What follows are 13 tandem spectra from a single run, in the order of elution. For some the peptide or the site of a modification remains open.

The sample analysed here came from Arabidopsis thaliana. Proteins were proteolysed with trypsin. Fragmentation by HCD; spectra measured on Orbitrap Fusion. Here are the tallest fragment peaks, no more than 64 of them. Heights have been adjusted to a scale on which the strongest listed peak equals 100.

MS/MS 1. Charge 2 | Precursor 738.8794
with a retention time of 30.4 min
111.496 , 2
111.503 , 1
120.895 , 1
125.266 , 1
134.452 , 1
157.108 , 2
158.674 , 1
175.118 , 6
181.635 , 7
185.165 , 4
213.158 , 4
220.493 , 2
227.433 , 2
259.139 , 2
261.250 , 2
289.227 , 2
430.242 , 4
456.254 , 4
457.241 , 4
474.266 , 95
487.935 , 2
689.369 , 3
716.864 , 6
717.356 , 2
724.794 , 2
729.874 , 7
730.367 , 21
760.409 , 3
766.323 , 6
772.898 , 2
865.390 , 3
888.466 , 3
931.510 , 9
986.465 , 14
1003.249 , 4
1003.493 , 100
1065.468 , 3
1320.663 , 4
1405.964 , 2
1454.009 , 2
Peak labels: y1 +R at 175.118; y4 +PTT at 474.266; y6 +QD at 717.356; y12 at 1320.663; b6 at 689.369; b7 +A at 760.409; b8 +Q at 888.466; b9 +D at 1003.493; y1-H2O at 157.108; y2-NH3 at 259.139; y4-H2O at 456.254; y4-NH3 at 457.241; b9-NH3 at 986.465; precursor-H2O++ at 729.874; precursor-NH3++ at 730.367
Sequences that fit:
- RFSQGLAQDPTTR [99%]
Precursor error: -2.6 ppm | Precursor neutral mass: 1475.744 Da | Residues whose order the peaks leave open: F2-L6, P10-T12

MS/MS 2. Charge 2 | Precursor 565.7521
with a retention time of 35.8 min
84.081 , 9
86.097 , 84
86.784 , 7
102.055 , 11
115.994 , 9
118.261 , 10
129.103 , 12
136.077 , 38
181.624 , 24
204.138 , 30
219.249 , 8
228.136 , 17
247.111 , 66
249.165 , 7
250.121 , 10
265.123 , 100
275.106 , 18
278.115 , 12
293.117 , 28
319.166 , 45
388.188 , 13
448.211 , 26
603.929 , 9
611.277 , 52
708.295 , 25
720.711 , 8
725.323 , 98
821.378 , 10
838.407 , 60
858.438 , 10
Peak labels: y2 +GK at 204.138; y3 +D at 319.166; y4 +E at 448.211; y5 +Y at 611.277; y6 +N at 725.323; y7 +L at 838.407; b2 +EY at 293.117; y1-H2O at 129.103; y6-NH3 at 708.295; y7-NH3 at 821.378; b2-H2O at 275.106; b3-H2O at 388.188; a1 at 102.055; a2 at 265.123; int(LN) at 228.136; int(NY-CO) at 250.121; int(NY) at 278.115; immonium K-NH3 at 84.081; immonium L/I at 86.097; immonium Y at 136.077
Sequences that fit:
- EYLNYEDGK [99%]
Precursor error: -2.8 ppm | Precursor neutral mass: 1129.490 Da | Residues whose order the peaks leave open: E1-Y2, G8-K9

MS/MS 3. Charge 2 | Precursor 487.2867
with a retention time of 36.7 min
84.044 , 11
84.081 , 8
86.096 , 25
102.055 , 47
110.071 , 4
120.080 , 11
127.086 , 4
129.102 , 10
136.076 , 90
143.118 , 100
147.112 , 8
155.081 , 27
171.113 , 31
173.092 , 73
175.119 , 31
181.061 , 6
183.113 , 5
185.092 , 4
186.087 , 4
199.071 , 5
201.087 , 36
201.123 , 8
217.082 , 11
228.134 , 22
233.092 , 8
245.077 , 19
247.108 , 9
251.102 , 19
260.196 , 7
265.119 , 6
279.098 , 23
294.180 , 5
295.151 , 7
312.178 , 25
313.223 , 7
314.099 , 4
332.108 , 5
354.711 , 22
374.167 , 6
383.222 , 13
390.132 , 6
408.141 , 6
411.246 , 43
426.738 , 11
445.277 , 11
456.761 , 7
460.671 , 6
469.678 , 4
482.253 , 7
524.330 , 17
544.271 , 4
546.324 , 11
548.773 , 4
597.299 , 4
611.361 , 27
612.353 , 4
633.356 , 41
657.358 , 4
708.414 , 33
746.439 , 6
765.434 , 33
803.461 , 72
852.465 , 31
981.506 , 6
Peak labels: y1 +K at 147.112; y2 +I at 260.196; y4 +GQ at 445.277; y5 +T at 546.324; y6 +S at 633.356; y7 +L at 746.439; y8 +G at 803.461; b2 +AV at 171.113; b3 +G at 228.134; y1-H2O at 129.102; a2 at 143.118; int(STGQ) at 374.167; immonium Q-NH3 at 84.044; immonium K-NH3 at 84.081; immonium L/I at 86.096
Sequences that fit:
- AVGLSTGQIK [99%]
Precursor error: -1.6 ppm | Precursor neutral mass: 972.559 Da | Residues whose order the peaks leave open: A1-V2, G7-Q8

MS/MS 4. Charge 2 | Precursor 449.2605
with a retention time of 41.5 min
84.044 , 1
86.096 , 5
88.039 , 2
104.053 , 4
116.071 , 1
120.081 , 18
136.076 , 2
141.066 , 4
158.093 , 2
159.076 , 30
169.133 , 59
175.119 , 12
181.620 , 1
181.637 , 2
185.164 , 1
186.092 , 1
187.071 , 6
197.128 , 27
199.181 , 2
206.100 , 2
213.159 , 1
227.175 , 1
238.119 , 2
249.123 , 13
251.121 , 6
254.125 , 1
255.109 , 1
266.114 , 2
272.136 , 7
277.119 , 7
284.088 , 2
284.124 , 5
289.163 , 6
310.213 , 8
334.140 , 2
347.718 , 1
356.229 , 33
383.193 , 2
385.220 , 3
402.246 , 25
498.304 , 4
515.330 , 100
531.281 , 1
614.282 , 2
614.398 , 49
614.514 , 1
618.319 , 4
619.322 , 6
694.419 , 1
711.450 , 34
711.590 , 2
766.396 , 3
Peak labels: y1 +R at 175.119; y2 +N at 289.163; y3 +I at 402.246; y4 +L at 515.330; y5 +V at 614.398; y6 +P at 711.450; y6++ at 356.229; b2 +DA at 187.071; b3 +P at 284.124; b4 +V at 383.193; y1-NH3 at 158.093; y2-NH3 at 272.136; y3-NH3 at 385.220; y4-NH3 at 498.304; y6-NH3 at 694.419; y6-NH3++ at 347.718; b3-H2O at 266.114; a1 at 88.039; a2 at 159.076; int(PV-CO) at 169.133; int(VL-CO) at 185.164; int(PV) at 197.128; int(LI-CO) at 199.181; int(VL) at 213.159; int(LI) at 227.175; int(PVL) at 310.213; immonium L/I at 86.096
Sequences that fit:
- DAPVLINR [99%]
Precursor error: -1.7 ppm | Precursor neutral mass: 896.506 Da | Residues whose order the peaks leave open: D1-A2

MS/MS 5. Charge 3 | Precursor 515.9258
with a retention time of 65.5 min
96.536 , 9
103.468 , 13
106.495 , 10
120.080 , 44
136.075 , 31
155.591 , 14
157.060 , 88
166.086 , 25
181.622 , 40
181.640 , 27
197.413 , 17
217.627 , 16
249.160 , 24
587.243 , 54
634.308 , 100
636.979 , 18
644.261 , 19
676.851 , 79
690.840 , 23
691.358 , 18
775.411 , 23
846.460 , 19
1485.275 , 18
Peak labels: y1 +F at 166.086; y6 at 775.411; y7 +A at 846.460; b5 at 587.243; b11++ at 634.308; b12++ +L at 690.840; immonium F at 120.080
Sequences that fit:
- ERDADLADRPQLF [90%]
Precursor error: -1.8 ppm | Precursor neutral mass: 1544.756 Da | Residues whose order the peaks leave open: E1-D5, D8-Q11

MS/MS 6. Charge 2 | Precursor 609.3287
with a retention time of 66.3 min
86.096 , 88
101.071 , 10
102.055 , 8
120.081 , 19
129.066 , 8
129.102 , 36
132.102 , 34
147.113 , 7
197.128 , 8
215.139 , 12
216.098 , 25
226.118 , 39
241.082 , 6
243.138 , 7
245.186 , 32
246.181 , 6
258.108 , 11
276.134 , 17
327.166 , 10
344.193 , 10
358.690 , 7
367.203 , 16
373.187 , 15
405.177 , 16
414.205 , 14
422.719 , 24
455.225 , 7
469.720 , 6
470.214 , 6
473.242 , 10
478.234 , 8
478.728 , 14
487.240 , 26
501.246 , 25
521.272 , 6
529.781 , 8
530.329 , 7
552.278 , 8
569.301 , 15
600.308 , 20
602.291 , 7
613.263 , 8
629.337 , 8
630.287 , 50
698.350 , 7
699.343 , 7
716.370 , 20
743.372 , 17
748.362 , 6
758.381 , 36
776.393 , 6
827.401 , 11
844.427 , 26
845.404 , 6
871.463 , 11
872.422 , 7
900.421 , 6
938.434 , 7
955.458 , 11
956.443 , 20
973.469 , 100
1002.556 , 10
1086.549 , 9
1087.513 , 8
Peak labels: y1 +I at 132.102; y2 +I at 245.186; y8 at 1002.556; b2 +TN at 216.098; b3 +K at 344.193; b5 +PQ at 569.301; b6 +F at 716.370; b6++ at 358.690; b7 +Q at 844.427; b7++ at 422.719; b8 +E at 973.469; b8++ at 487.240; b9 +I at 1086.549; b3-NH3 at 327.166; b5-NH3 at 552.278; b6-NH3 at 699.343; b7-NH3 at 827.401; b7-NH3++ at 414.205; b8-H2O at 955.458; b8-NH3 at 956.443; b8-H2O++ at 478.234; b8-NH3++ at 478.728; int(PQ) at 226.118; int(QE) at 258.108; int(QF) at 276.134; int(PQF) at 373.187; int(FQE) at 405.177; int(PQFQ) at 501.246; int(PQFQE) at 630.287; int(PQFQEI) at 743.372; immonium L/I at 86.096; immonium Q at 101.071; immonium E at 102.055; immonium F at 120.081
Sequences that fit:
- TNKPQFQEII [99%]
Precursor error: -1.9 ppm | Precursor neutral mass: 1216.643 Da | Residues whose order the peaks leave open: T1-N2, P4-Q5

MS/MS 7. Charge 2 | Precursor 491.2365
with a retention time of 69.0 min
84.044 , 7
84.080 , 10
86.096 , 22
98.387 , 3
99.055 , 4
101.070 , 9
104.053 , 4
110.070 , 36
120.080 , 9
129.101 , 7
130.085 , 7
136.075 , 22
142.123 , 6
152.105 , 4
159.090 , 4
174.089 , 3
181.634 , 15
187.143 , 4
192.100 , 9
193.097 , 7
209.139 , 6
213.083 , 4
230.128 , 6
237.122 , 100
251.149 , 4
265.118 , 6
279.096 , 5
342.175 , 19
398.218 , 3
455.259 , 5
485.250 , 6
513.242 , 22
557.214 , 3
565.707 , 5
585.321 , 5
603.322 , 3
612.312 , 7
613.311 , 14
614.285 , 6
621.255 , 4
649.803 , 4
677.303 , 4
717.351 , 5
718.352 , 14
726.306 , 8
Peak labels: none
Sequences that fit: no confident match
Precursor neutral mass: 980.458 Da

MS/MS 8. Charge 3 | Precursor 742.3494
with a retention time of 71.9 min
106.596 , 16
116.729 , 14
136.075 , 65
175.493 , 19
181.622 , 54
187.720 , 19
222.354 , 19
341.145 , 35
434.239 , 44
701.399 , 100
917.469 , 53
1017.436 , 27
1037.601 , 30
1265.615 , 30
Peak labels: y3 +WTK at 434.239; y6 +PGI at 701.399; y8 +DT at 917.469; y11 +GYQ at 1265.615; b11 at 1017.436; b4-H2O at 341.145; immonium Y at 136.075
Sequences that fit:
- EATGVSDTAQGYQDTPGIWTK [90%]
Precursor error: -0.9 ppm | Precursor neutral mass: 2224.026 Da | Residues whose order the peaks leave open: E1-Q10, Y12-Q13, D14-T15, P16-I18, W19-K21

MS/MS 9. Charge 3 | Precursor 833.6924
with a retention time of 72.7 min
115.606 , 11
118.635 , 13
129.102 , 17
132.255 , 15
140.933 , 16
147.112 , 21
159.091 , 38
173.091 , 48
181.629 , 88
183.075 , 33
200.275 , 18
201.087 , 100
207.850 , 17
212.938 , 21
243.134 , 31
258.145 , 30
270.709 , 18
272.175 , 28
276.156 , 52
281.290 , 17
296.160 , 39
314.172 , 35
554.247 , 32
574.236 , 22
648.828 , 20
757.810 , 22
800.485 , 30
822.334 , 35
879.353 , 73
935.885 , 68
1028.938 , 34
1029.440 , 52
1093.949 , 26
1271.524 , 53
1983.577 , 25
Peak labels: y1 +K at 147.112; y2 +E at 276.156; y4 +YD at 554.247; y10 at 1271.524; y14++ at 879.353; y15++ +L at 935.885; y16++ +W at 1028.938; b2 +EA at 201.087; b3 +L at 314.172; y1-H2O at 129.102; y2-H2O at 258.145; b2-H2O at 183.075; b3-H2O at 296.160; a2 at 173.091; int(LE) at 243.134; immonium W at 159.091; y16++ isotope at 1029.440
Sequences that fit:
- EALEWLDENQN[Deamidated]SEKEEYDEK [75%]
Precursor neutral mass: 2498.055 Da

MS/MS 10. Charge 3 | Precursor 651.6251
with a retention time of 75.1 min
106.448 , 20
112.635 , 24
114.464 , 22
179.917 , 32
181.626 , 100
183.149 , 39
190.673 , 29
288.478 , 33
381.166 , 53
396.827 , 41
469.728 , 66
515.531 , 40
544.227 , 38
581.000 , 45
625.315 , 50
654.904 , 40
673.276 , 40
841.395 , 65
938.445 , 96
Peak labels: y5 at 625.315; y7 +SE at 841.395; y8 +P at 938.445; y8++ at 469.728; b3 +GWH at 381.166; b4 +Y at 544.227; b5 +E at 673.276
Sequences that fit:
- GWHYELNDPSEDISYK [90%]
Precursor error: -2.7 ppm | Precursor neutral mass: 1951.853 Da | Residues whose order the peaks leave open: G1-H3, L6-D8, S10-E11, D12-K16

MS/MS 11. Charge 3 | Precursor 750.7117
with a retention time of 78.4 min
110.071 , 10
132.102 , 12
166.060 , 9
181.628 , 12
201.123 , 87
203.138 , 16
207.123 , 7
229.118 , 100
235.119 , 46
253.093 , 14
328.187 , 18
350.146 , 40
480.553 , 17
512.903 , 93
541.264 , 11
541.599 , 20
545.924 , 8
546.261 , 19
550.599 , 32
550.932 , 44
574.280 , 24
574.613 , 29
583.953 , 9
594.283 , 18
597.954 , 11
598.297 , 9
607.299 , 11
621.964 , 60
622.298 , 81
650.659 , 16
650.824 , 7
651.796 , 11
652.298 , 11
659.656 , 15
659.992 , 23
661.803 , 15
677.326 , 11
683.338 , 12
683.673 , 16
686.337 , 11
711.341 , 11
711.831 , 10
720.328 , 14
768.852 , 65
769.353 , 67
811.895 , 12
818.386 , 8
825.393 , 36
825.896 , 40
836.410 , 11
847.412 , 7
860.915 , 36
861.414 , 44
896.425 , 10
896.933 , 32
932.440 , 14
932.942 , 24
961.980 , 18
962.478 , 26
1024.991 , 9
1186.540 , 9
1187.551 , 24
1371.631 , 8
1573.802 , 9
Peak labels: y1 +L at 132.102; y2 +A at 203.138; y15 at 1573.802; y18++ +PHD at 961.980; b2 +DI at 229.118; b3 +V at 328.187; b6 +PHD at 677.326; b12++ at 650.824; b15++ +PDH at 825.393; b17++ +VD at 932.440; y16-NH3++ at 836.410; a2 at 201.123; int(PHD) at 350.146; immonium H at 110.071; b15++ isotope at 825.896; b17++ isotope at 932.942; y18++ isotope at 962.478
Sequences that fit:
- DIVPHDPNGQARPDHVDLAAL [90%]
Precursor error: -2.5 ppm | Precursor neutral mass: 2249.113 Da | Residues whose order the peaks leave open: D1-I2, P4-D6, P7-R12, P13-H15, V16-D17, L18-A19

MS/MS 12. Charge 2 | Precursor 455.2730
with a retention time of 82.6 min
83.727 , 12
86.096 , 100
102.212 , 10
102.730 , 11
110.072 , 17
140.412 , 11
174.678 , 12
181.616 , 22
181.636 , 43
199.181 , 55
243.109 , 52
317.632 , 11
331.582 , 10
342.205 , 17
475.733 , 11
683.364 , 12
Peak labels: y2 +HS at 243.109; y6 at 683.364; b3 +LLD at 342.205; a2 at 199.181; immonium L/I at 86.096; immonium H at 110.072
Sequences that fit:
- LLDLIVHS [40%]
Precursor neutral mass: 908.531 Da

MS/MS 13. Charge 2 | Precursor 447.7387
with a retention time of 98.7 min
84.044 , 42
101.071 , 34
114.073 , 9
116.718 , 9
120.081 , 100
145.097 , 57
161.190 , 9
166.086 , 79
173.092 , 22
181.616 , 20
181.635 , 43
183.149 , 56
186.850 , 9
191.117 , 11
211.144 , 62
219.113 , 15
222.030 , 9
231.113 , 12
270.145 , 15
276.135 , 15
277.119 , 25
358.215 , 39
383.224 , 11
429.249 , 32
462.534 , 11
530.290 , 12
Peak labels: y1 +F at 166.086; b2 +TA at 173.092; b3 +P at 270.145; b4 +I at 383.224; b5 +F at 530.290; y2-H2O at 276.135; y2-NH3 at 277.119; a2 at 145.097; int(PI-CO) at 183.149; int(FA-CO) at 191.117; int(PI) at 211.144; int(FA) at 219.113; int(PIF) at 358.215; int(APIF) at 429.249; immonium Q-NH3 at 84.044; immonium Q at 101.071; immonium F at 120.081
Sequences that fit:
- TAPIFAQF [98%]
Precursor error: -2.1 ppm | Precursor neutral mass: 893.463 Da | Residues whose order the peaks leave open: T1-A2, A6-Q7